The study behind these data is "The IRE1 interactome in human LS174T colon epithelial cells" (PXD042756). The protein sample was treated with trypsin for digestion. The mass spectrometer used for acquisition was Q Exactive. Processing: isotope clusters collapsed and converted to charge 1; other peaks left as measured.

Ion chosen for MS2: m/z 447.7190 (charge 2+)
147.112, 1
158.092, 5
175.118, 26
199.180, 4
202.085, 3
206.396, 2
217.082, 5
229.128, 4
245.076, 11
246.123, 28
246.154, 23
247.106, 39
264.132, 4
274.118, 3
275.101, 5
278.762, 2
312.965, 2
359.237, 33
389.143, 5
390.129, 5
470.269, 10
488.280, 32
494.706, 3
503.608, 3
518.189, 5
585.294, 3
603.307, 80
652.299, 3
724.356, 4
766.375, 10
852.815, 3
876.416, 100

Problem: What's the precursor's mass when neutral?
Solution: The m/z less the proton mass (1.00728), all multiplied by 2, is 893.423 Da.

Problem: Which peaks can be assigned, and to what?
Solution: [(158.092, "y1-NH3"), (175.118, "y1"), (217.082, "int. DE-CO"), (229.128, "y2-NH3"), (245.076, "int. DE"), (246.154, "y2"), (264.132, "a2"), (274.118, "b2-H2O"), (275.101, "b2-NH3"), (359.237, "y3"), (389.143, "b3-H2O"), (390.129, "b3-NH3"), (470.269, "y4-H2O"), (488.280, "y4"), (518.189, "b4-H2O"), (585.294, "y5-H2O"), (603.307, "y5"), (766.375, "y6")]

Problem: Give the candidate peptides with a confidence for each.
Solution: {"QYDELAR": "99%"}

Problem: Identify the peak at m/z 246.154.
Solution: The ion y2 accounts for m/z 246.154: the last 2 residues (AR), charge 1+.

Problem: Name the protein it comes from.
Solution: Keratin, type I cytoskeletal 18 (KRT18, P05783), residues 255 to 261.

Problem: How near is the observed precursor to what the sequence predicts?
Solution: Since the calculated m/z is 447.7194, the error works out to -0.9 ppm.

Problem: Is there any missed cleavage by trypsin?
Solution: Zero.